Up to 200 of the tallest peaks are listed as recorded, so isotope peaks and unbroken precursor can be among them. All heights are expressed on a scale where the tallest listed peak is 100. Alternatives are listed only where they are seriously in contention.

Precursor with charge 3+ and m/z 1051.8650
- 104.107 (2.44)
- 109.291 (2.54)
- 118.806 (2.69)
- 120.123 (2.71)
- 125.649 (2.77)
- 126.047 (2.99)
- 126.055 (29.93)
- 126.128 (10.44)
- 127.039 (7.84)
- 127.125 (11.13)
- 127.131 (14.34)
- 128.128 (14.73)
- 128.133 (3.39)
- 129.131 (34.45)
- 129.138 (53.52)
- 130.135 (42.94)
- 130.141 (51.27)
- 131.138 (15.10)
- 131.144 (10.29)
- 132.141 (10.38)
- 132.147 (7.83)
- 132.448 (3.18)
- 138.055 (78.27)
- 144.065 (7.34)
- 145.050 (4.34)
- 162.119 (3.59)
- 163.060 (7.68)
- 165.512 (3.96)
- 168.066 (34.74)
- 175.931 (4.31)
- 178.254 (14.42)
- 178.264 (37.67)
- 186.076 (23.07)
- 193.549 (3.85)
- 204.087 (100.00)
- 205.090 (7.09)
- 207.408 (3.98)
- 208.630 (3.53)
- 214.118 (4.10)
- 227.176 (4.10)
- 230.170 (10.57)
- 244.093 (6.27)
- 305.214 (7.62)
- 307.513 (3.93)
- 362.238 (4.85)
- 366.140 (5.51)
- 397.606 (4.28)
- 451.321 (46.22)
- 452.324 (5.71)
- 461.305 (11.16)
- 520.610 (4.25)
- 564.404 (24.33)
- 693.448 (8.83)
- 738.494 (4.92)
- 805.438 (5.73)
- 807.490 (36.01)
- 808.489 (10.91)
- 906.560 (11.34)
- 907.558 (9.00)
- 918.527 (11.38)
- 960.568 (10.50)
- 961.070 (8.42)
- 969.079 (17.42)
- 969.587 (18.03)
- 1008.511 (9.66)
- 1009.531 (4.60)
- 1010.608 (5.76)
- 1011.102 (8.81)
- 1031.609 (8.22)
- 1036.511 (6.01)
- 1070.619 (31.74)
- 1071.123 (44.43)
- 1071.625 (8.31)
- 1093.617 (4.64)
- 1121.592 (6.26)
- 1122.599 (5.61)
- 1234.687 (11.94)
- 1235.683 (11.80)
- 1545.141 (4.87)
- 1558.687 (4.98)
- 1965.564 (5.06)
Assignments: tag reporter at 126.128; tag reporter at 127.125; tag reporter at 127.131; tag reporter at 128.128; tag reporter at 128.133; tag reporter at 129.131; tag reporter at 129.138; tag reporter at 130.135; tag reporter at 130.141; tag reporter at 131.138; tag reporter at 131.144; tag reporter at 132.141; tag reporter at 132.147; ox HexNAc fragment at 138.055; ox HexNAc fragment at 144.065; ox HexNAc-2H2O at 168.066; ox HexNAc-H2O at 186.076; ox HexNAc at 204.087; ox HexNAc isotope at 205.090; VN internal at 214.118; LL internal at 227.176; NE internal at 244.093; tag ion at 305.214; b1 at 362.238; ox HexHexNAc at 366.140; y1 at 451.321; y1 isotope at 452.324; b2 at 461.305; y2 at 564.404; y3 at 693.448; b5 at 805.438; y4 at 807.490; y4 isotope at 808.489; y5 at 906.560; y5 isotope at 907.558; b6 at 918.527; Y0++ at 969.079; Y0++ isotope at 969.587; b7 at 1031.609; Y1++ at 1070.619; Y1++ isotope at 1071.123; Y1++ 2nd isotope at 1071.625
Peptide: [TMTpro]-GVN[Glycan:HexNAc2Hex5]ETLLVNELK[TMTpro]
Probability correct: 90%
Other contenders: none in contention
Modified residues: a TMTpro tag on the N-terminus, an N-glycan of composition HexNAc2Hex5 on N3 and a TMTpro tag on K12
Calculated mass: 3152.5719 Da
Precursor mass error: +0.4 ppm
Share of listed intensity explained: 76%
Source protein: Periostin (Postn, Q62009)
Species: Mus musculus

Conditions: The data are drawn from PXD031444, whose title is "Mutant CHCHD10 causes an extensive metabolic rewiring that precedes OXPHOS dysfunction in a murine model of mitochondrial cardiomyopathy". The sample was obtained from Mus musculus. Sample details: material: heart. The digesting enzyme was trypsin. Setup: Orbitrap Fusion Lumos, HCD.